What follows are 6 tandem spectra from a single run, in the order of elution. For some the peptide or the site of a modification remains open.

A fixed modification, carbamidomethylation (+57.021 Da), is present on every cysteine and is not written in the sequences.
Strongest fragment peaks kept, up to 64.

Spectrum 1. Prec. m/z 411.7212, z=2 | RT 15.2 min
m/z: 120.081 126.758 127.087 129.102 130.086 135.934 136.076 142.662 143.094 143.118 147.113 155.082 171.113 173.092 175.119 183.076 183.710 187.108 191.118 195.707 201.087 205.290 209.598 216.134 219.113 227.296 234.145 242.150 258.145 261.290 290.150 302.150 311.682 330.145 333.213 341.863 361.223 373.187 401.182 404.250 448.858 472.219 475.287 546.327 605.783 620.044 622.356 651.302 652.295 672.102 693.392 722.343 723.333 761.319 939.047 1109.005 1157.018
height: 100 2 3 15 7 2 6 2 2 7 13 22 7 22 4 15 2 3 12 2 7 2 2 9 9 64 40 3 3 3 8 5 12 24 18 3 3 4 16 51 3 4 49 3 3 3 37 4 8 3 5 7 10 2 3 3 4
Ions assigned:
120.081	immonium F
129.102	y1-H2O
130.086	y1-NH3
143.118	int AV-CO
147.113	y1
171.113	int AV
173.092	a2
183.076	b2-H2O
187.108	int VS
191.118	int AF-CO
201.087	b2
216.134	y2-H2O
219.113	int AF
234.145	y2
242.150	int AAV
258.145	int AVS
290.150	int AFA
311.682	y6++
330.145	b3-H2O
333.213	y3
401.182	b4-H2O
404.250	y4
472.219	b5-H2O
475.287	y5
622.356	y6
693.392	y7
Best match: EAFAAVSK 0.99
Source protein: Carboxypeptidase B2 (CPB2, Q96IY4); Residues whose order the peaks leave open: none

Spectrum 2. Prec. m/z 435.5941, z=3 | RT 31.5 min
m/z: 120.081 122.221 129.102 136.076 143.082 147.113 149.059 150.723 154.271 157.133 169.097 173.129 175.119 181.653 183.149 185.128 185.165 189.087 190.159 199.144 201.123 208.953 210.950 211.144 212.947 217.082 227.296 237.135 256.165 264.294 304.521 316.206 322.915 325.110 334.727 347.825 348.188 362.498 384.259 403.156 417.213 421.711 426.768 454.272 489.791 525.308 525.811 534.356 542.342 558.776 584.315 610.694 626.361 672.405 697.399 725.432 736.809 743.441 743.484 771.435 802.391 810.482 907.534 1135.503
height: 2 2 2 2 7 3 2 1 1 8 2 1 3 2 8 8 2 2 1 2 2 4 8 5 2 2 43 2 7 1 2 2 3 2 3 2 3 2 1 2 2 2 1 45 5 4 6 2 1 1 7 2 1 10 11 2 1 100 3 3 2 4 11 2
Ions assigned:
129.102	y1-H2O
143.082	b2
147.113	y1
256.165	b3
348.188	y3
454.272	y8++
489.791	y9++
525.308	y10++
584.315	y5
697.399	y6
810.482	y7
907.534	y8
Best match: AAIAAPILHVNSK 0.99
Source protein: Glutathione hydrolase 5 proenzyme (GGT5, P36269); Residues whose order the peaks leave open: H9-V10, N11-S12

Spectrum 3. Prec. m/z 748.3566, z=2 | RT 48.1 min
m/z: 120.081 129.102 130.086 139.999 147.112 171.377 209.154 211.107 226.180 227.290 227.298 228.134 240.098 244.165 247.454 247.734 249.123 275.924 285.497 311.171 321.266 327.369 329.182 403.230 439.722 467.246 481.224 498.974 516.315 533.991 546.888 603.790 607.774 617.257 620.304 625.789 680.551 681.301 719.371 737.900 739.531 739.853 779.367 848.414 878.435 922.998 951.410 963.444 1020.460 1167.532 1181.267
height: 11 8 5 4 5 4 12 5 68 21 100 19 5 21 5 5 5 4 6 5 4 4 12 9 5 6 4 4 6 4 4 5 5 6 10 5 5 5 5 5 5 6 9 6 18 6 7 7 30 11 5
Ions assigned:
120.081	immonium F
129.102	y1-H2O
130.086	y1-NH3
147.112	y1
211.107	b2-NH3
228.134	b2
244.165	y2
311.171	b3-H2O
329.182	b3
620.304	y5
625.789	y11-H2O++
719.371	y6
848.414	y7
963.444	y8
1020.460	y9
1167.532	y10
Best match: LNTFGDEVFNDPK 0.99
Source protein: Laminin subunit gamma-1 (LAMC1, P11047); Residues whose order the peaks leave open: L1-N2, F9-D11

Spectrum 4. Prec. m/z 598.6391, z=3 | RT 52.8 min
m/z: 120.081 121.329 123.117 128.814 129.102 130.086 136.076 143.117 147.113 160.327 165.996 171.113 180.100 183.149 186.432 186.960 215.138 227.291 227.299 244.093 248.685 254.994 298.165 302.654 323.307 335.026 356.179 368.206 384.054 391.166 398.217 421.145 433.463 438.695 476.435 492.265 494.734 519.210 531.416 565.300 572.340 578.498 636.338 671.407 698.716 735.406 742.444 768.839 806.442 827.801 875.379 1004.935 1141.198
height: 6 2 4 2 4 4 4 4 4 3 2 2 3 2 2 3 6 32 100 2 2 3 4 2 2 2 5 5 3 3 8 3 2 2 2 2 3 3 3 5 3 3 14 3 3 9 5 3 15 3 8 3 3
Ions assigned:
129.102	y1-H2O
130.086	y1-NH3
147.113	y1
215.138	a2
368.206	y7++
391.166	int AM[Oxidation]TA
519.210	b4
565.300	y5
572.340	y6-CH4SO
636.338	y6
671.407	y7-CH4SO
735.406	y7
742.444	y8-CH4SO
806.442	y8
875.379	b7
Best match: LEEM[Oxidation]INELAVAM[Oxidation]TAVK 0.90
Source protein: Transmembrane emp24 domain-containing protein 2 (TMED2, Q15363); Residues whose order the peaks leave open: L1-M4, I5-E7, M12-V15

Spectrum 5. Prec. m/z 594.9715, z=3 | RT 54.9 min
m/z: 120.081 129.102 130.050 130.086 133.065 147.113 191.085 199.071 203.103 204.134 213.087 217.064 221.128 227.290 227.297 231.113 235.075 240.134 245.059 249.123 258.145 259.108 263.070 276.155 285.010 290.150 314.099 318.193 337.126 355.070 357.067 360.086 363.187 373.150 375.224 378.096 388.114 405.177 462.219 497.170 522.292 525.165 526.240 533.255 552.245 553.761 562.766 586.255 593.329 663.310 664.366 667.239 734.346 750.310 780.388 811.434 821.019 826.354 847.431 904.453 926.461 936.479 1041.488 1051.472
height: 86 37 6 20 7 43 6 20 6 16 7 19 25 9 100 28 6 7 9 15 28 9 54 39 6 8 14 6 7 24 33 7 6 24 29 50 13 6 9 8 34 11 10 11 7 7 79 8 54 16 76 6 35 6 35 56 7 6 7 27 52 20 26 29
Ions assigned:
129.102	y1-H2O
130.086	y1-NH3
147.113	y1
318.193	b3-H2O
663.310	y5
734.346	y6
780.388	b7
847.431	y7
904.453	y8
936.479	b9
Best match: HVVSLEDVGLADSQWK 0.90
Source protein: Thrombospondin-2 (THBS2, P35442); Residues whose order the peaks leave open: H1-D7, D12-W15

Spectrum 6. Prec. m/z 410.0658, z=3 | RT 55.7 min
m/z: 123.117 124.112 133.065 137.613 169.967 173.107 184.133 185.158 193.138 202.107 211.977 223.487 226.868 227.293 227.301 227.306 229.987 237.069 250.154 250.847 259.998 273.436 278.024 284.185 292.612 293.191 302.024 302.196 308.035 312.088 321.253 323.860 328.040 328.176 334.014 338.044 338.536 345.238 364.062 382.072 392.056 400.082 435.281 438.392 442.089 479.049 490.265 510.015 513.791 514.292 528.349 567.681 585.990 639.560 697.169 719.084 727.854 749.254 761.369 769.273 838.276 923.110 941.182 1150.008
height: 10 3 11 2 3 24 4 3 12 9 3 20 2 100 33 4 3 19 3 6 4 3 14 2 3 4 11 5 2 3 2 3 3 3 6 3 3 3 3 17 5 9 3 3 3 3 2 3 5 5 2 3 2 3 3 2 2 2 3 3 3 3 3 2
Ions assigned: nothing assigned
Best match: no peptide assigned

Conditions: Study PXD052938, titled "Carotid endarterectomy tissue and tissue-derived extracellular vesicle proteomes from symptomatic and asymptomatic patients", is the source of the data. The sample derives from Homo sapiens. Carotid endarterectomy specimens from symptomatic and asymptomatic patients were dissected into the maximally diseased plaque zone and adjacent marginal zones. Extracellular vesicles were isolated from each region and profiled by label-free proteomics alongside a subset of intact tissues. The aim is to see how the plaque vesicle proteome differs by symptom status and tissue region. Digestion protease: trypsin. Fragmentation by HCD; spectra measured on Orbitrap Exploris 480.